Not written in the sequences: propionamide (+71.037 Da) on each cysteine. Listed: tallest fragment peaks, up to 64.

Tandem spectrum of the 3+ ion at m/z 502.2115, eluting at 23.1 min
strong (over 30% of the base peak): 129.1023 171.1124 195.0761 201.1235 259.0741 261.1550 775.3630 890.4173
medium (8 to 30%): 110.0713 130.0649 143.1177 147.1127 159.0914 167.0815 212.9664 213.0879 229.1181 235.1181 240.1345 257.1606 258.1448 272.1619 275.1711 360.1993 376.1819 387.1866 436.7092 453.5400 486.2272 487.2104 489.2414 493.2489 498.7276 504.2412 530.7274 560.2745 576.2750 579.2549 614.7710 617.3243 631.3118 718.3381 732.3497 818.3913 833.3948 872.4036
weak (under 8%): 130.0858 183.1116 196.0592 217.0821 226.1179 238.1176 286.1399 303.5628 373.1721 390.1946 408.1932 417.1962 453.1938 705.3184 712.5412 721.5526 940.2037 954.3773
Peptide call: EM[Oxidation]APHM[Oxidation]AEWDQK
Conf.: near certain, 99%
Elemental formula: C63H93N17O22S2
Theoretical neutral mass: 1503.6123 Da
Precursor error: +0.3 ppm
Backbone bonds with an ion: 8 of 11
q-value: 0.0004
Taxon: Bos taurus
Order not shown by the fragments: E1-M2, H5-A7
Assigned peaks: y1-H2O at 129.10, b2-H2O at 259.07, y2-NH3 at 258.14, y8^2 at 530.73, y2 at 275.17, y1 at 147.11, y2-H2O at 257.16, y4 at 576.28, y10^2 at 614.77, W immonium at 159.09, y8-CH4SO^2 at 498.73, H immonium at 110.07, y9^2 at 579.25, b2-CH4SO at 213.09, y3 at 390.19, y1-NH3 at 130.09, y5 at 705.32, y3-NH3 at 373.17, y7-H2O^2 at 453.19
Probably mixed in: IGTDIQDNK, charge 2, m/z 502.26; its peaks: b2 at 171.11, y2 at 261.16, b3 at 272.16, y3 at 376.18, b4 at 387.19, y4 at 504.24, y5 at 617.32, y6 at 732.35, y7 at 833.39, y8 at 890.42

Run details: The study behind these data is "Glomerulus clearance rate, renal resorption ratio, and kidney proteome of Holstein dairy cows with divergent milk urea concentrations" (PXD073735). The sample comes from Bos taurus. Recorded for this sample: strain: German Holstein; material: kidney cortex and medulla; medium: total mixed ration, 15% crude protein. Digested with trypsin. The mass spectrometer was Q Exactive HF.